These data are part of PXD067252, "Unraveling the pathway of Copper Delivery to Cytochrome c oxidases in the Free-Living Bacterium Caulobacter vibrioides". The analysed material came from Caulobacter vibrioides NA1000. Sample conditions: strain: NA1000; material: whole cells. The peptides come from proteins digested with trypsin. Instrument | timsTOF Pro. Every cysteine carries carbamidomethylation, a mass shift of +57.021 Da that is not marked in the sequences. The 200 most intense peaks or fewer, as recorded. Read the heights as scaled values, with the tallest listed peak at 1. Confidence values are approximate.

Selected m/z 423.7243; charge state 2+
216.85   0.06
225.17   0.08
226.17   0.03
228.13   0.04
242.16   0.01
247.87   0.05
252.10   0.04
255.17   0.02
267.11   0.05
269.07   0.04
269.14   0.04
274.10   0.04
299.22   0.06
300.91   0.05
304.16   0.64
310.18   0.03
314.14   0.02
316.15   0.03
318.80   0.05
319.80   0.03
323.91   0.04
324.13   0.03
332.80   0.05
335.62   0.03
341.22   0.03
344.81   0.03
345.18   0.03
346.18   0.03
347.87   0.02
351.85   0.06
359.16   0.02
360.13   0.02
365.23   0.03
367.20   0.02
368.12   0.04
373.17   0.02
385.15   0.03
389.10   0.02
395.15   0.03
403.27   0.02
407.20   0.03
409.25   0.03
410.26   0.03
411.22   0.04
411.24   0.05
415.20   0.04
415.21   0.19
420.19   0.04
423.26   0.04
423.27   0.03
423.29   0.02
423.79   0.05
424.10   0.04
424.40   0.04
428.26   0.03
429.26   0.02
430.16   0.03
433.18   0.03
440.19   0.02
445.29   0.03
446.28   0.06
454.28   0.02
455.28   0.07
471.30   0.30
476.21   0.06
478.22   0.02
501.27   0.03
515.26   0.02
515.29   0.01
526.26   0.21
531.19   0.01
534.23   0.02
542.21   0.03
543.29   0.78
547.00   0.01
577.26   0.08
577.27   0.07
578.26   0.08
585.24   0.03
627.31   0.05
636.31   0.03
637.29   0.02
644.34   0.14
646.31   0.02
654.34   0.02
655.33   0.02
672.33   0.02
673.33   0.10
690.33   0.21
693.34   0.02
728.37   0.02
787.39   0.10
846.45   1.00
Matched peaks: precursor+ at 846.45, b5+ at 543.29, y2+ at 304.16, b5-NH3+ at 526.26, y6+ at 690.33, precursor-NH3++ at 415.21, a6+ at 644.34, y6-NH3+ at 673.33, y5+ at 577.26, y4+ at 476.21, b4-NH3+ at 411.24, b4+ at 428.26, b6+ at 672.33, a5+ at 515.29
Putative peptide: RLTGDER, very strong, 98%
Modified residues: none; Chemical formula: C33H59N13O13; Calculated monoisotopic mass: 845.4355 Da; Precursor mass error: -1.7 ppm; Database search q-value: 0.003; Organism: Caulobacter vibrioides; Precursor neutral mass: 845.434 Da; Residues whose order the peaks leave open: none